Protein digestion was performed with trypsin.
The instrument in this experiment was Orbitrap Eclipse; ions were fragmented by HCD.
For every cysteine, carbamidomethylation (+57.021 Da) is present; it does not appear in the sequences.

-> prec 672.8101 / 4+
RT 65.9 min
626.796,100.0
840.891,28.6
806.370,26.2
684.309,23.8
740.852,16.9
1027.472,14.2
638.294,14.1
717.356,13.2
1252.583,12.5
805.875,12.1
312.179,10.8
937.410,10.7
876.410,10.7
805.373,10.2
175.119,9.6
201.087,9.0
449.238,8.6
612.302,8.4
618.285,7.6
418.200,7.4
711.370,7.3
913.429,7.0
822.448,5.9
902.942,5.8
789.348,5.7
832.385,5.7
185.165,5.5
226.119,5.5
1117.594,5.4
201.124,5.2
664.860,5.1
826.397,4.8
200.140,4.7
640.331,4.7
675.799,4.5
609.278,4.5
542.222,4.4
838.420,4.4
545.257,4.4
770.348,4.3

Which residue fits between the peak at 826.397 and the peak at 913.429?
A residue mass of 87.032, that of serine (S), matches the observed gap of 87.032.

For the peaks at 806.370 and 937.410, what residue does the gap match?
Gap 131.040: methionine (M), residue mass 131.040.

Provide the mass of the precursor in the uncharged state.
The m/z less the proton mass (1.00728), all multiplied by 4, is 2687.211 Da.

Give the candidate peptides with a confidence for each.
#1 LSTQDFNMAAEIDPQNSDVYHHR - high, 99%

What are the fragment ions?
y_1 175.119 | y_2 312.179 | y_3 449.238 | y_4 612.302 | y_5 711.370 | y_6 826.397 | y_7 913.429 | y_8 1027.472 | y_10 1252.583 | y_10 2+ 626.796 | y_10 3+ 418.200 | y_11 2+ 684.309 | y_12 2+ 740.852 | y_13 2+ 805.373 | y_14 2+ 840.891 | y_15 2+ 876.410 | b_2 201.124 | b_5 545.257 | b_7 806.370 | b_8 937.410 | y_10-NH3 2+ 618.285 | y_11-NH3 2+ 675.799 | y_14-NH3 2+ 832.385 | b_7-NH3 789.348 | int. AE 201.087 | int. PQ 226.119 | int. PQNSD 542.222 | y_13 2+ isotope 805.875

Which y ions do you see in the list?
y1, y2, y3, y4, y5, y6, y7, y8, y10, y11, y12, y13, y14 and y15.

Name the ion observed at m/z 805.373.
At m/z 805.373: y_13 2+, corresponding to the last 13 residues (EIDPQNSDVYHHR), charge 2+.

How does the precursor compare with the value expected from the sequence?
Computed m/z 672.8081, giving +2.9 ppm error.

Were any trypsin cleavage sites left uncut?
Missed cleavages: none.